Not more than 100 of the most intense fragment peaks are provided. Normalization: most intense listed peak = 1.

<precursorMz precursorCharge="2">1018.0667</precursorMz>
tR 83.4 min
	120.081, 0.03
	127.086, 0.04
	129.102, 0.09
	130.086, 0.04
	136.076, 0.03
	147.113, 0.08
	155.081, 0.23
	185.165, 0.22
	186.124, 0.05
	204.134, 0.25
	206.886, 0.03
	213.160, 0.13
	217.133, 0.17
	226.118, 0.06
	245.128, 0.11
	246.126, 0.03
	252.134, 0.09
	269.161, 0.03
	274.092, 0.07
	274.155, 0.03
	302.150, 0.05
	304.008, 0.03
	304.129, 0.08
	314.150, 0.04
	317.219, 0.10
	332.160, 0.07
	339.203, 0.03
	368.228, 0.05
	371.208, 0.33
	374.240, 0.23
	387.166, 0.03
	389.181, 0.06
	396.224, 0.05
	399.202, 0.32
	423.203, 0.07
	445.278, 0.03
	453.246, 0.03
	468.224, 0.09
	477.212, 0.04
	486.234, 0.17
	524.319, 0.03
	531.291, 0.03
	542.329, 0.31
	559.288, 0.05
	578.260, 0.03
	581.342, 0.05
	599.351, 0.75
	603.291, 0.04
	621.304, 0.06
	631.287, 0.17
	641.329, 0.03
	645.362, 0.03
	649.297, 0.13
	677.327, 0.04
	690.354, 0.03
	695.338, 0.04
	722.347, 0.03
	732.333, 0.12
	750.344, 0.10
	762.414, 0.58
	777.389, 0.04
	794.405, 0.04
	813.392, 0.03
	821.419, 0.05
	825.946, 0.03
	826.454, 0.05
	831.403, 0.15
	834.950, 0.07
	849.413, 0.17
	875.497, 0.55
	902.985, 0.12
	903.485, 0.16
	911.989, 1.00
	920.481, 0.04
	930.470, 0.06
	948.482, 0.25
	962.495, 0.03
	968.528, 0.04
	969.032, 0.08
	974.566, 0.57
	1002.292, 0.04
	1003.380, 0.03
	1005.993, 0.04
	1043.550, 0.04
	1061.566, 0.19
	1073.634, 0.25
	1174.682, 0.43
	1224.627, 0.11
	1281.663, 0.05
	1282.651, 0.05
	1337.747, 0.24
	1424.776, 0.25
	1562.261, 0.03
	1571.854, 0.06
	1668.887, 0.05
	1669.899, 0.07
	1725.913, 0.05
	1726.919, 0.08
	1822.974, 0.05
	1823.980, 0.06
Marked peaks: 147.113 [y1 +K], 204.134 [y2 +G], 317.219 [y3 +L], 374.240 [y4 +G], 445.278 [y5 +A], 542.329 [y6 +P], 599.351 [y7 +G], 762.414 [y8 +Y], 875.497 [y9 +L], 974.566 [y10 +V], 1073.634 [y11 +V], 1174.682 [y12 +T], 1337.747 [y13 +Y], 1424.776 [y14 +S], 1571.854 [y15 +F], 1668.887 [y16 +P], 834.950 [y16++], 1725.913 [y17 +G], 1822.974 [y18 +P], 911.989 [y18++], 968.528 [y19++ +L], 213.160 [b2 +VL], 962.495 [b9], 1061.566 [b10 +V], 129.102 [y1-H2O], 130.086 [y1-NH3], 186.124 [y2-H2O], 825.946 [y16-H2O++], 902.985 [y18-H2O++], 903.485 [y18-NH3++], 1043.550 [b10-H2O], 185.165 [a2], 127.086 [internal PG-CO], 155.081 [internal PG], 217.133 [internal PF-CO], 226.118 [internal GPA], 245.128 [internal PF], 252.134 [internal PGP], 302.150 [internal GPF], 314.150 [internal PFS-H2O], 332.160 [internal PFS], 339.203 [internal PAGL], 389.181 [internal GPFS], 396.224 [internal PAGLG], 399.202 [internal PGPF], 486.234 [internal PGPFS], 649.297 [internal PGPFSY], 695.338 [internal PFSYTV], 120.081 [imm. F], 136.076 [imm. Y], 826.454 [y16-H2O++ M+1], 969.032 [y19++ M+1], 1669.899 [y16 M+1], 1726.919 [y17 M+1], 1823.980 [y18 M+1]
Top hit: VLPGPFSYTVVLYGPAGLGK
Certainty: firm, 99%
Theoretical neutral mass: 2034.1190 Da; Mass error: -0.1 ppm; Share of listed intensity explained: 75%; Taxon: Homo sapiens; Measured neutral mass: 2034.119 Da

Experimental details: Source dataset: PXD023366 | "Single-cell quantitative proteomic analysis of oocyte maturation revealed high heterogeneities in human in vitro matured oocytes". Taxonomy: Homo sapiens. The sample: material: oocyte (single cell); time: germinal vesicle stage; treatment: none (immature). The proteins had been digested by trypsin. Instrument: Q Exactive HF (fragmentation by HCD).